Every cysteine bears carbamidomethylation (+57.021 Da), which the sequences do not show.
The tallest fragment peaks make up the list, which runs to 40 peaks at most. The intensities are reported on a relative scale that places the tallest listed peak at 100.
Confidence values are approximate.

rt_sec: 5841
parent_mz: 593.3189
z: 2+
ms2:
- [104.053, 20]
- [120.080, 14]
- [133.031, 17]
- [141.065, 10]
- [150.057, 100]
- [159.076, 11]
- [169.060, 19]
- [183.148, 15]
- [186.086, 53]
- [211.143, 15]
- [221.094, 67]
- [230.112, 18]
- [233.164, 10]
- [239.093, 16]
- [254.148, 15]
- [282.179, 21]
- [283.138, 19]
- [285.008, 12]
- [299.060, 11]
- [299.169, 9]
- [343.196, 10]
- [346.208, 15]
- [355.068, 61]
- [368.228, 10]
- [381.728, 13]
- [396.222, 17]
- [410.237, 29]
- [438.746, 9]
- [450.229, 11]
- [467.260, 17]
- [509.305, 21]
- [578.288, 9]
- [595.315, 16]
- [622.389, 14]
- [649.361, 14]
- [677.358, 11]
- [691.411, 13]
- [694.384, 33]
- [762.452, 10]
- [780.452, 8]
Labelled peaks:
- y(1) +M, 150.057
- y(2) +A, 221.094
- b(2) +AN, 186.086
- b(3) +P, 283.138
- b(4) +L, 396.222
- b(5) +A, 467.260
- b(6) +Q, 595.315
- b(7) +V, 694.384
- b(2)-17, 169.060
- b(5)-17, 450.229
- b(6)-17, 578.288
- b(7)-17, 677.358
- a(4), 368.228
- int(SA-18), 141.065
- int(SA), 159.076
- int(PL-28), 183.148
- int(PL), 211.143
- int(SAA), 230.112
- int(PLA), 282.179
- int(AQV), 299.169
- int(LSAA), 343.196
- int(PLAQ), 410.237
- int(PLAQV), 509.305
- int(PLAQVL), 622.389
- imm M, 104.053
Hits:
#1 ANPLAQVLSAAM	99%
Modifications: none; Precursor mass error: +0.8 ppm; Matched intensity: 71%; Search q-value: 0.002; Measured neutral mass: 1184.623 Da; Stretches of unproven order: A1-N2, L8-A10

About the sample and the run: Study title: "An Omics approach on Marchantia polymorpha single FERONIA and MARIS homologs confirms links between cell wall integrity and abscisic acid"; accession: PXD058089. Sample organism: Marchantia polymorpha. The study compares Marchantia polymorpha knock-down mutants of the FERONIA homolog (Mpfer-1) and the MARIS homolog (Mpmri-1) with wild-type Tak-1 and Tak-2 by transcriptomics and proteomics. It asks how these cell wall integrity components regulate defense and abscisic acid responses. Conditions of this sample: run type: fraction series; material: thallus with rhizoids; pooled conditions: Tak-1, Tak-2, Mpfer-1, Mpmri-1; extract: strong cation exchange fractionation; fraction: SCX fraction 5. Peptides were produced with trypsin as the protease. Which instrument and fragmentation? Q Exactive Plus and HCD.